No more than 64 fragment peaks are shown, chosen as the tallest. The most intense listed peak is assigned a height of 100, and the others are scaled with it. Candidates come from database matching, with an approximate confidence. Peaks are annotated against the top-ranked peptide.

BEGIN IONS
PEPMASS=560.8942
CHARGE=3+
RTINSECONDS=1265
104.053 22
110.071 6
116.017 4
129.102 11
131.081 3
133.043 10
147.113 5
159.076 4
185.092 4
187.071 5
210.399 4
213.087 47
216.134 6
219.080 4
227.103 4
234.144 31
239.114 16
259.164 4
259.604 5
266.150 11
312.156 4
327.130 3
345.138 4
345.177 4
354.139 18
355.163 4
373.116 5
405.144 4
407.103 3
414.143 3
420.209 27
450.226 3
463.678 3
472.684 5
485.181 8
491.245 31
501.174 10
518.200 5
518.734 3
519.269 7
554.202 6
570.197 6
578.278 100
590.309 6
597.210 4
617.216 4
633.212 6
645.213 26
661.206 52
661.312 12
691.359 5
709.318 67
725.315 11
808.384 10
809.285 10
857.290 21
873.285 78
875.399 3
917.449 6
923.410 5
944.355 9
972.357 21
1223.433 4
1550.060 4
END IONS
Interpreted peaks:
M immonium: 104.053
H immonium: 110.071
y1-H2O: 129.102
internal SA-CO: 131.081
C(cam) immonium: 133.043
y1: 147.113
internal SA: 159.076
internal PD-CO: 185.092
internal GE: 187.071
internal PD: 213.087
y2-H2O: 216.134
internal MS: 219.080
y2: 234.144
b2: 239.114
internal PDV: 312.156
internal SAGE: 345.138
y3-H2O: 345.177
b3: 354.139
y7^2: 355.163
internal C[Carbamidomethyl]PD: 373.116
y4: 420.209
y5: 491.245
b4: 501.174
y6: 578.278
b5-CH4SO: 597.210
a5: 633.212
b5: 661.206
y7: 709.318
y8: 808.384
b7-CH4SO: 809.285
b7: 873.285
y9: 923.410
a8: 944.355
b8: 972.357
Peptide matches:
1. THDM[Oxidation]C[Carbamidomethyl]PDVMSAGESK | 0.90
2. THDMC[Carbamidomethyl]P[Oxidation]DVMSAGESK | 0.10
PTMs: oxidation on M4 and carbamidomethylation on C5
Monoisotopic mass: 1679.6589 Da
Error: +1.1 ppm
Share of listed intensity explained: 77%
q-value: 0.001
Observed mass: 1679.661 Da

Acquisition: The sample is from Apis mellifera. Recorded for this sample: material: crude venom. Digestion: trypsin. Mass spectrometer: Q Exactive HF-X.